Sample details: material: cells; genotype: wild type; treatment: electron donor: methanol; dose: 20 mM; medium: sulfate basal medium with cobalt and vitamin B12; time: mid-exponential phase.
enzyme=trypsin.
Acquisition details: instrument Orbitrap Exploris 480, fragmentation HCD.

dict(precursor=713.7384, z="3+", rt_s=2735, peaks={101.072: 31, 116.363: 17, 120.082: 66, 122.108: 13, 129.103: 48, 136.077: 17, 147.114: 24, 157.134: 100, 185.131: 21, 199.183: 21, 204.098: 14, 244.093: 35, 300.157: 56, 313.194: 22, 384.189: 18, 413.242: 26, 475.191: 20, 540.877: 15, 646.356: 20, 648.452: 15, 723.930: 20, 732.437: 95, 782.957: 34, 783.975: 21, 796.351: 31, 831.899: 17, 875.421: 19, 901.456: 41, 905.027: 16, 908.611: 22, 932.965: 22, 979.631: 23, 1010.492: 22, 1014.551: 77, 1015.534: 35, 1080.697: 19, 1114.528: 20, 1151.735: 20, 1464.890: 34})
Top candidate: AIQDFTPSQATAFIFLLKK (confidence 99%)
Molecular formula: C102H159N23O27
Precursor error: +7.4 ppm
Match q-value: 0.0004
Measured neutral mass: 2138.193 Da
Residues whose order the peaks leave open: A1-I2, D4-F5, P7-Q9, F13-I14, F15-K18
Ions assigned:
immonium Q 101.072
immonium F 120.082
y1-H2O 129.103
y1 147.114
a2 157.134
b2 185.131
b3 313.194
internal PSQA 384.189
y5 648.452
y13-NH3^2 723.930
y13^2 732.437
y14^2 782.957
y16-H2O^2 905.027
y7 908.611
y8 979.631
y9 1080.697
y10 1151.735